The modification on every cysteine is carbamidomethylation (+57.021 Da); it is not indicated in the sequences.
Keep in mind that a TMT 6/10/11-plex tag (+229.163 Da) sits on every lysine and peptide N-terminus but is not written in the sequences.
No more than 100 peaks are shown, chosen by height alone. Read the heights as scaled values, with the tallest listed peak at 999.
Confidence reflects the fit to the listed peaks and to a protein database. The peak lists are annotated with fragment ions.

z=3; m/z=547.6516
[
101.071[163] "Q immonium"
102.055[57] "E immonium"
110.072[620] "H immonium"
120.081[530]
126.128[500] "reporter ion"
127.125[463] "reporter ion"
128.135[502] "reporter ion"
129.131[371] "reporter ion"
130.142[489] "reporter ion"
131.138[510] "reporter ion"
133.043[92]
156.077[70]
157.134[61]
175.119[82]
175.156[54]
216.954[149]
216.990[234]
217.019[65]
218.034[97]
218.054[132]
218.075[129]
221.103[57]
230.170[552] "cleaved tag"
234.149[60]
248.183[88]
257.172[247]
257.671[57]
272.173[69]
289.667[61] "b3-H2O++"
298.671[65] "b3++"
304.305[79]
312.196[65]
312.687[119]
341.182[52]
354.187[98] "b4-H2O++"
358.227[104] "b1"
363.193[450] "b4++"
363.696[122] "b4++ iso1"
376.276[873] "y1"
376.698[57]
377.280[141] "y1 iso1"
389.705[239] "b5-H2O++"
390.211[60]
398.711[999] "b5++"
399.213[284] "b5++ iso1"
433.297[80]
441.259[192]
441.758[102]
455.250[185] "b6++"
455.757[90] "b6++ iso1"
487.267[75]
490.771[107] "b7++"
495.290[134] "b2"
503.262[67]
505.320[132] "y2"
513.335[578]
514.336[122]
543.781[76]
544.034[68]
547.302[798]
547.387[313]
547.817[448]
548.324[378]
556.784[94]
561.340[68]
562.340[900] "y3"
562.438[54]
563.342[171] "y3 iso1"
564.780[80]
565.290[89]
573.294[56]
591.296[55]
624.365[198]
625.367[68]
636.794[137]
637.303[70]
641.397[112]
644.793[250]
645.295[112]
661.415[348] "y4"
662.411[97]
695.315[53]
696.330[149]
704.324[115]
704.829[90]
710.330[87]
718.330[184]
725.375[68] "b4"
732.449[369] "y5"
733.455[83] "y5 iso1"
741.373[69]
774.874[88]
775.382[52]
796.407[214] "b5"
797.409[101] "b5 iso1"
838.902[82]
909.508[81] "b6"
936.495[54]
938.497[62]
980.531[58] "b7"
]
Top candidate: QHTEAIAVGEK
Assignment confidence: 99%
Other contenders: nothing close
Mods: only the fixed ones | Chemical formula: C66[13C]8H123N17[15N]2O22 | Monoisotopic mass: 1639.9299 Da | Cleavages seen: 10 of 10 | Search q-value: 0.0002 | Source protein: CCR4-NOT transcription complex subunit 10 (Cnot10, Q5XIA4) | Residues: 125-135 | Taxon: Rattus norvegicus | Observed mass: 1639.933 Da

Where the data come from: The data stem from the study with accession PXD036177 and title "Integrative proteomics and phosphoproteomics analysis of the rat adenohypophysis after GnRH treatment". The biological material was derived from Rattus norvegicus. Sample conditions: material: adenohypophysis; multiplexed conditions: negative control and GnRH (gonadorelin) treated. Protease used: trypsin. Run on Q Exactive HF, fragmented with HCD.